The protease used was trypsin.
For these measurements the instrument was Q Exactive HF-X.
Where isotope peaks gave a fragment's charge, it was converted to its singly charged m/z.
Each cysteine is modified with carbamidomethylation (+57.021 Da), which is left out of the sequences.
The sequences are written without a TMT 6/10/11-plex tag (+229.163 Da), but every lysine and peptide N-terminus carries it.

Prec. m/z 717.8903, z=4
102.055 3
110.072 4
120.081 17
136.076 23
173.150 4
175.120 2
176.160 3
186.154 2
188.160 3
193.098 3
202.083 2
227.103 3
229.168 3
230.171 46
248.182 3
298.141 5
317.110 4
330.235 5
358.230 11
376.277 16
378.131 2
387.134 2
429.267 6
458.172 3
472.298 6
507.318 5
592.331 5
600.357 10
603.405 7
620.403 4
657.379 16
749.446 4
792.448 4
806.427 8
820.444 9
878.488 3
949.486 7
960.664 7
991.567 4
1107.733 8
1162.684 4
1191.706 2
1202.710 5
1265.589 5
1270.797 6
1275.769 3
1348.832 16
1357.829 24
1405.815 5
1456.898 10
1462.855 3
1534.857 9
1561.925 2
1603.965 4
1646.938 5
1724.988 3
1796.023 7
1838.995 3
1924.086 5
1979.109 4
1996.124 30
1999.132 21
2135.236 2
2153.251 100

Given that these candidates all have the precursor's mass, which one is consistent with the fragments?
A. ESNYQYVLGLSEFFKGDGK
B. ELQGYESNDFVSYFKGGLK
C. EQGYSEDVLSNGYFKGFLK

The answer is B. Tally of matched b and y ions: 1 for A, 14 for B and 1 for C.

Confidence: 99%
Marked peaks:
376.277	y1+
603.405	y4+
960.664	y5+
1107.733	y6+
1270.797	y7+
1357.829	y8+
1456.898	y9+
1603.965	y10+
472.298	b2+
600.357	b3+
657.379	b4+
820.444	b5+
949.486	b6+
1265.589	b9+
792.448	a5+
317.110	int SND
102.055	imm(E)
120.081	imm(F)
136.076	imm(Y)
230.171	intact tag